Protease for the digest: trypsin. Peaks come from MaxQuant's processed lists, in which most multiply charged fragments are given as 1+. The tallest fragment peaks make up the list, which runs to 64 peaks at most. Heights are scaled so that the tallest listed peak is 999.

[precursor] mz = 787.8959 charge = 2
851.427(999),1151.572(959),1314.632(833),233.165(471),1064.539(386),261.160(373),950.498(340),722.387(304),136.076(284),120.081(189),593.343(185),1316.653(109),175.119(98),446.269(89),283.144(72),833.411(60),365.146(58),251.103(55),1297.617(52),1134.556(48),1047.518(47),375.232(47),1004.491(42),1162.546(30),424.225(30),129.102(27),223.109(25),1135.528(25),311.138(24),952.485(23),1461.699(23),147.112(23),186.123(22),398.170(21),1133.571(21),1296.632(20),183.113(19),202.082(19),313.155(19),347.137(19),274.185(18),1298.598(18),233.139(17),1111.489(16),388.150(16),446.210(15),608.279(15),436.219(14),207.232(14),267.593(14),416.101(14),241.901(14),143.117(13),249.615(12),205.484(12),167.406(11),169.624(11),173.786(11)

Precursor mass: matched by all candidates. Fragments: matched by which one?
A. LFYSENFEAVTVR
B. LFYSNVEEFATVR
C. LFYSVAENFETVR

The answer is LFYSNVEEFATVR, option B. Per candidate, the matched b and y ions number 9 for A, 14 for B and 9 for C.

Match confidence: 99%
Peak assignments: 120.081 Imm-F, 136.076 Imm-Y, 175.119 y1, 202.082 SN internal, 223.109 YS-CO internal, 233.165 a2, 251.103 YS internal, 261.160 b2, 274.185 y2, 283.144 FY-CO internal, 311.138 FY internal, 347.137 YSN-H2O internal, 365.146 YSN internal, 375.232 y3, 398.170 FYS internal, 424.225 b3, 446.269 y4, 593.343 y5, 608.279 b5-NH3, 722.387 y6, 833.411 y7-H2O, 851.427 y7, 950.498 y8, 1047.518 y9-NH3, 1064.539 y9, 1133.571 y10-H2O, 1134.556 y10-NH3, 1151.572 y10, 1296.632 y11-H2O, 1297.617 y11-NH3, 1314.632 y11, 1461.699 y12